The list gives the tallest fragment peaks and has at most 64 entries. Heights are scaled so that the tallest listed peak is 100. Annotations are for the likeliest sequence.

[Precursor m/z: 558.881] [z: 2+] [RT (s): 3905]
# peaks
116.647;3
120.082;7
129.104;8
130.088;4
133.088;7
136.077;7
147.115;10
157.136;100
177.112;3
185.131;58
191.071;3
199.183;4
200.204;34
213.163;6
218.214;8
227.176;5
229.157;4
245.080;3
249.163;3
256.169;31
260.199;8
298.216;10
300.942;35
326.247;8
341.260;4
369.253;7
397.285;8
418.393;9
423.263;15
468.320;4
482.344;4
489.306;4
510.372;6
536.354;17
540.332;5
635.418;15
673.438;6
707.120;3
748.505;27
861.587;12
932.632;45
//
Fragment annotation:
ion	m/z
a2	157.136
b2	185.131
y8	932.632
b3	256.169
y6	748.505
y4	536.354
y3	423.263
y5	635.418
y7	861.587
y1	147.115
internal-IAL	298.216
y2	260.199
y1-18	129.104
internal-ALLV	397.285
internal-LLV	326.247
immonium Y	136.077
b4	369.253
internal-LV	213.163
internal-LL	227.176
a4	341.260
internal-LL-28	199.183
y1-17	130.088
b5	482.344
Peptide: AIALLVLYLK, 99%
Formula: C56H97N11O12; Calculated monoisotopic mass: 1115.7318 Da; Bond coverage: 8 of 9; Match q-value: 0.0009; From protein: DUF1304 domain-containing protein (KII88_05300, A0AB35FZ35); Organism: Leuconostoc gelidum; Residues whose order the peaks leave open: A1-I2

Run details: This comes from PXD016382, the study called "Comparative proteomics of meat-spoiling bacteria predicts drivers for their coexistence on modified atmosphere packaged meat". Recorded for this sample: material: bacterial cells; medium: meat simulation medium; time: exponential growth phase. The digest was prepared with trypsin. The measurements used Q Exactive HF-X as the mass spectrometer and HCD for fragmentation.